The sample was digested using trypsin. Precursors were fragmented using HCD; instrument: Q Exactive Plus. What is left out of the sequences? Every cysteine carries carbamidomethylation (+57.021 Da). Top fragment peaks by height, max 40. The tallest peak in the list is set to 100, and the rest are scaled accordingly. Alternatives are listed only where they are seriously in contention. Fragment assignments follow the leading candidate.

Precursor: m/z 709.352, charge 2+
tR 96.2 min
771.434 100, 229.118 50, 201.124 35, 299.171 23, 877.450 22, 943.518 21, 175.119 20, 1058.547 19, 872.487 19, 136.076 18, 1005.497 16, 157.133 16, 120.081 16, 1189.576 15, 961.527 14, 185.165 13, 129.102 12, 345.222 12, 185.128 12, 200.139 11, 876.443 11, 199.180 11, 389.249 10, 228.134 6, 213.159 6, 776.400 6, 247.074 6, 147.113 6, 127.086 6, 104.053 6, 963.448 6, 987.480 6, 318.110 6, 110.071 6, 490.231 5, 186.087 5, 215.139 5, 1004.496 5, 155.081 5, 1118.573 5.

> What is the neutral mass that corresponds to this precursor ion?
By the relation M = (m/z − 1.00728) × 2, M is 1416.689 Da.

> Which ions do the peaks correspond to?
y1 +R at 175.119, y3 +LT at 389.249, y7 at 771.434, y8 +T at 872.487, y9 +A at 943.518, y10 +D at 1058.547, y11 +M at 1189.576, b2 +VE at 229.118, a2 at 201.124, int(PG-CO) at 127.086, int(PG) at 155.081, int(LT) at 215.139, int(MD) at 247.074, int(MDA) at 318.110, imm M at 104.053

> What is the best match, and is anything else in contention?
VEMDATPGIDLTR
Confidence in the match: firm

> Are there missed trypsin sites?
No missed sites.

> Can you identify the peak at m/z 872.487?
What appears at m/z 872.487 is y8, namely the last 8 residues (TPGIDLTR), charge 1+.

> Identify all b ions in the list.
b2.

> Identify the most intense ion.
m/z 771.434 is labelled y7, which refers to the last 7 residues (PGIDLTR), charge 1+.